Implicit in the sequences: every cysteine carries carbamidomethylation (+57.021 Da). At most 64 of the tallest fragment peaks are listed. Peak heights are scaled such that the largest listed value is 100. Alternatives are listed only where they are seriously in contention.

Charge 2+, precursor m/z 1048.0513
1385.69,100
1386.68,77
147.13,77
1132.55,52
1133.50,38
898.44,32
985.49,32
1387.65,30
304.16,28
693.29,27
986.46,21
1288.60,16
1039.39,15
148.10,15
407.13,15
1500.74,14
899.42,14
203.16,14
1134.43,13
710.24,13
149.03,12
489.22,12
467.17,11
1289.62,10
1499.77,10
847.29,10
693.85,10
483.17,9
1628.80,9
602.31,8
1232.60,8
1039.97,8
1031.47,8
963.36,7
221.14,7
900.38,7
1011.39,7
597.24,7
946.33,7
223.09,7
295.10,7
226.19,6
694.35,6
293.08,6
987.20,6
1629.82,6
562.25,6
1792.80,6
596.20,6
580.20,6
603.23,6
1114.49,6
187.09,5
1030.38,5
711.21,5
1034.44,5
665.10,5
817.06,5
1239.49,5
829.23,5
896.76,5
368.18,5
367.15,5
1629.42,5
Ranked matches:
1. LW(kyn)YENPGVFSPAQLTQLK (confidence 90%)
Modified residues: oxidation to kynurenine on W2
Monoisotopic mass: 2094.0786 Da
Mass error: +4.5 ppm
Intensity explained: 65%
Bond coverage: 11 of 17
Protein match: Peroxidasin homolog (Pxdn, Q3UQ28)
Precursor neutral mass: 2094.088 Da
Order taken from the database: L1-W2, G7-V8, P11-Q13, T15-L17
Peak assignments: 147.13 y(1), 489.22 y(4), 602.31 y(5), 898.44 y(8), 985.49 y(9), 1132.55 y(10), 1288.60 y(12), 1385.69 y(13), 693.85 y(13)++, 1499.77 y(14), 1628.80 y(15), 304.16 b(2), 467.17 b(3), 596.20 b(4), 710.24 b(5), 963.36 b(8), 1114.49 y(10)-H2O, 847.29 b(7)-NH3, 946.33 b(8)-NH3, 1039.97 parent-NH3++, 711.21 b(5) 13C, 899.42 y(8) 13C, 986.46 y(9) 13C, 1133.50 y(10) 13C, 1289.62 y(12) 13C, 1386.68 y(13) 13C

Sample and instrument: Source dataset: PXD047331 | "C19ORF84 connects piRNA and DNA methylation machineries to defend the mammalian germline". The sample is from Mus musculus. Proteolysis: trypsin. Recorded with HCD fragmentation (instrument: Orbitrap Fusion Lumos). Low-resolution MS/MS; allow 0.5 m/z on fragment masses.